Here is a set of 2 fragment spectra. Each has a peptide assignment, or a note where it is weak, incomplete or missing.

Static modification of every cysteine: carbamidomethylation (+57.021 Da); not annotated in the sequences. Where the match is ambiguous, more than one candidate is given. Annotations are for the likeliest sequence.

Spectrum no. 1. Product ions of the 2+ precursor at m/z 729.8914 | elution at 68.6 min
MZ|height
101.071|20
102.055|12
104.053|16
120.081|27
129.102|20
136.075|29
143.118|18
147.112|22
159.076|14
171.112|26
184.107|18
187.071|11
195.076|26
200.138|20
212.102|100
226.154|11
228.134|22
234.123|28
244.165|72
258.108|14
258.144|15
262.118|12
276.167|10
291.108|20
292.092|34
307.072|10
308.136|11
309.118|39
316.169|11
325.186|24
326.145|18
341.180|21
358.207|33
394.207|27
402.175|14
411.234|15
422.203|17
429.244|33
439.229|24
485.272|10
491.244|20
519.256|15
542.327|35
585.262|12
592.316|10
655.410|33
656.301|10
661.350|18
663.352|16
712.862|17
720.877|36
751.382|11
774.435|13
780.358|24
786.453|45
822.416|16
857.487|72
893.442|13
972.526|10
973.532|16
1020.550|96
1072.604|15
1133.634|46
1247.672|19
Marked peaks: 104.053 -> immonium M, 129.102 -> y1-H2O+, 136.075 -> immonium Y, 147.112 -> y1+, 184.107 -> a2+, 195.076 -> b2-NH3+, 200.138 -> internal NL-CO, 212.102 -> b2+, 226.154 -> y2-H2O+, 228.134 -> internal NL, 244.165 -> y2+, 308.136 -> b3-H2O+, 309.118 -> b3-NH3+, 316.169 -> internal AML, 325.186 -> internal PNL, 326.145 -> b3+, 341.180 -> y3-NH3+, 358.207 -> y3+, 411.234 -> y4-H2O+, 422.203 -> b4-NH3+, 429.244 -> y4+, 439.229 -> b4+, 542.327 -> y5+, 585.262 -> b5-NH3+, 655.410 -> y6+, 656.301 -> b6-NH3+, 786.453 -> y7+, 857.487 -> y8+, 1020.550 -> y9+, 1133.634 -> y10+, 1247.672 -> y11+
Assignment: NPNLYAMLLANPK, 75%

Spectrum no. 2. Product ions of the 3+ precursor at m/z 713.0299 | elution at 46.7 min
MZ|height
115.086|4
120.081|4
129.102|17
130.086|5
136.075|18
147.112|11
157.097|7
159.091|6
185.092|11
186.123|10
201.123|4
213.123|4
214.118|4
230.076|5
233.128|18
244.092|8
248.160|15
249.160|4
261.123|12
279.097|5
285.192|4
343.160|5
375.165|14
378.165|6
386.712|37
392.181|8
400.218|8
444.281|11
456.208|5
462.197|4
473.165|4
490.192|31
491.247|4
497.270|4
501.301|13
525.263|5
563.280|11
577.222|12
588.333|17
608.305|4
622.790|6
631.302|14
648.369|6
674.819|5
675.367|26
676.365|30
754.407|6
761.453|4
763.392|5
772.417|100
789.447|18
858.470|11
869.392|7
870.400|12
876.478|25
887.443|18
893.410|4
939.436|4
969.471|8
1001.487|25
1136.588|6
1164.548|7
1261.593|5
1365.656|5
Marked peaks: 129.102 -> y1-H2O+, 130.086 -> y1-NH3+, 136.075 -> immonium Y, 147.112 -> y1+, 157.097 -> internal SP-CO, 185.092 -> internal SP, 186.123 -> b2+, 201.123 -> internal LS, 230.076 -> internal ND, 233.128 -> internal PY-CO, 248.160 -> y2+, 261.123 -> internal PY, 279.097 -> internal DY, 285.192 -> b3+, 375.165 -> internal PYN, 378.165 -> internal VDY, 386.712 -> y8++, 392.181 -> internal DYI, 400.218 -> b4+, 444.281 -> y4+, 462.197 -> internal SPYN, 490.192 -> internal PYND, 491.247 -> internal VDYI, 501.301 -> y5+, 525.263 -> internal PSSGPV, 563.280 -> b5+, 588.333 -> y6+, 622.790 -> y12-NH3++, 631.302 -> y12++, 648.369 -> a6+, 674.819 -> y13++, 675.367 -> y7+, 676.365 -> b6+, 754.407 -> y8-H2O+, 761.453 -> a7+, 772.417 -> y8+, 789.447 -> b7+, 858.470 -> b8-H2O+, 876.478 -> b8+, 887.443 -> y9+, 1001.487 -> y10+, 1136.588 -> b10+, 1164.548 -> y11+, 1261.593 -> y12+, 1365.656 -> b12+
Assignment: GKVDYILSPYNDPSSGPVTK, 75%

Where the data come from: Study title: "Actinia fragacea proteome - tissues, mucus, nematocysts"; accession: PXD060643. Organism(s): Actinia fragacea. Recorded for this sample: material: nematocysts; extract: SDT buffer protein extract, trypsin digest. Digested with trypsin. The mass spectrometer was Q Exactive HF.